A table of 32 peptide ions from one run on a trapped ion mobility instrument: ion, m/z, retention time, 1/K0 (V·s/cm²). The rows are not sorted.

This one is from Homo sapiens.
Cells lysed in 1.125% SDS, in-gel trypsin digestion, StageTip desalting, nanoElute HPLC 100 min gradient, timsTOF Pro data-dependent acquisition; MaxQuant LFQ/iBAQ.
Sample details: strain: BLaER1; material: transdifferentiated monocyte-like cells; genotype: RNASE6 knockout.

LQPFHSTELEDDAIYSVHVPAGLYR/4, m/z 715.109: 76.6 min, 1/K0 0.925
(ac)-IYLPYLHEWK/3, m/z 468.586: 68.6 min, 1/K0 0.769
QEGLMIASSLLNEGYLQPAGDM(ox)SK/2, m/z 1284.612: 85.4 min, 1/K0 1.338
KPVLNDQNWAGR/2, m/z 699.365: 22.9 min, 1/K0 0.950
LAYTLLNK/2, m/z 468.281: 41.6 min, 1/K0 0.825
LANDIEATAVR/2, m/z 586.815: 29.0 min, 1/K0 0.867
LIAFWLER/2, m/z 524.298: 78.3 min, 1/K0 0.853
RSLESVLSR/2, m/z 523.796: 63.2 min, 1/K0 0.869
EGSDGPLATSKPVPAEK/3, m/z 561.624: 18.6 min, 1/K0 0.845
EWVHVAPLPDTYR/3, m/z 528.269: 58.9 min, 1/K0 0.789
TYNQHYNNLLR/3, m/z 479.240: 23.5 min, 1/K0 0.777
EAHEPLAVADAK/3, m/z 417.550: 15.0 min, 1/K0 0.759
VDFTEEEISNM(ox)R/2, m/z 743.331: 40.3 min, 1/K0 0.974
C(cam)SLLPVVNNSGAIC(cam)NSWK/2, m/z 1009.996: 73.5 min, 1/K0 1.149
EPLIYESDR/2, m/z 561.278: 28.5 min, 1/K0 0.882
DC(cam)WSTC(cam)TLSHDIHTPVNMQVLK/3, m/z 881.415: 70.9 min, 1/K0 1.034
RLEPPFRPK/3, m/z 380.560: 16.5 min, 1/K0 0.727
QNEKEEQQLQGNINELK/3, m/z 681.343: 33.5 min, 1/K0 0.866
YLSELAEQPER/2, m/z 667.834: 34.6 min, 1/K0 0.957
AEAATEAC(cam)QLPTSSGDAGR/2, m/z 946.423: 25.6 min, 1/K0 1.082
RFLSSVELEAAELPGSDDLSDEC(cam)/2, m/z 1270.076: 79.6 min, 1/K0 1.312
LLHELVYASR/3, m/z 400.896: 34.1 min, 1/K0 0.741
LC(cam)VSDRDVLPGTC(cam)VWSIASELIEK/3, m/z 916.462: 90.4 min, 1/K0 1.010
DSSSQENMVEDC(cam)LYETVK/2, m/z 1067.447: 70.8 min, 1/K0 1.163
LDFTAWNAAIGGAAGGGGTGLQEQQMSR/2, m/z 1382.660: 81.7 min, 1/K0 1.345
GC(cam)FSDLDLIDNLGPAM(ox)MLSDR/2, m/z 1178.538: 89.2 min, 1/K0 1.256
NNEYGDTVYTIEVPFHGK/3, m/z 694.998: 65.8 min, 1/K0 0.940
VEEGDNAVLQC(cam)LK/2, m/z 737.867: 46.7 min, 1/K0 0.992
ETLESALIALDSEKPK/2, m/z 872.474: 72.2 min, 1/K0 1.190
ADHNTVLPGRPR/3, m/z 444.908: 8.6 min, 1/K0 0.749
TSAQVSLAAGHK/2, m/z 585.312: 8.9 min, 1/K0 0.932
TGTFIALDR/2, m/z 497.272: 40.7 min, 1/K0 0.825